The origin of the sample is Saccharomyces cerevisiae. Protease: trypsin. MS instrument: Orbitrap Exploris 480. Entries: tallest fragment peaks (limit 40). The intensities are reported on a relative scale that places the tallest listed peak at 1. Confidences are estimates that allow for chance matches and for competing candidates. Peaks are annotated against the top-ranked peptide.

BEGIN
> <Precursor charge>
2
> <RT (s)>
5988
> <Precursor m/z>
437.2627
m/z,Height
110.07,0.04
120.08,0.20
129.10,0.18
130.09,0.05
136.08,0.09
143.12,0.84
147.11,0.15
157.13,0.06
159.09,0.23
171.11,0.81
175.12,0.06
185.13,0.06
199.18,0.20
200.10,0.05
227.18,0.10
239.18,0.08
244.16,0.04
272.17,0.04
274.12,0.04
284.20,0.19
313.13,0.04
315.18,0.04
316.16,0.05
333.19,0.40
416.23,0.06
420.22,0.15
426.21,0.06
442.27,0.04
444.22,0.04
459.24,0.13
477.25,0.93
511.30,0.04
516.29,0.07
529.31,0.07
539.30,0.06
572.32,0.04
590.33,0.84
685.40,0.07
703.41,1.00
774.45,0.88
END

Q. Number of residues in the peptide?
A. It has 8 residues.

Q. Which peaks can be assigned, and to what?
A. {"y1": 147.11, "y2": 333.19, "y3": 420.22, "y4": 477.25, "y5": 590.33, "y6": 703.41, "y7": 774.45, "b2": 171.11, "b3": 284.20, "y1-H2O": 129.10, "y1-NH3": 130.09, "y2-H2O": 315.18, "y2-NH3": 316.16, "y4-H2O": 459.24, "y5-H2O": 572.32, "y6-H2O": 685.40, "a2": 143.12, "internal-AL-CO": 157.13, "internal-AL": 185.13, "internal-LL-CO": 199.18, "internal-LL": 227.18, "internal-SW": 274.12, "internal-LGSW": 444.22, "imm(W)": 159.09}

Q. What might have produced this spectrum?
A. VALLGSWK (99%)

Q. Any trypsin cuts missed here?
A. None.

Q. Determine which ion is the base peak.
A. m/z 703.41 is y6: the last 6 residues (LLGSWK), charge 1+.

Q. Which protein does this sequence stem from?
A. Phosphatidylserine decarboxylase proenzyme 1, mitochondrial (PSD1, P39006), residues 386 to 393.

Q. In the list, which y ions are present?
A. y1, y2, y3, y4, y5, y6 and y7.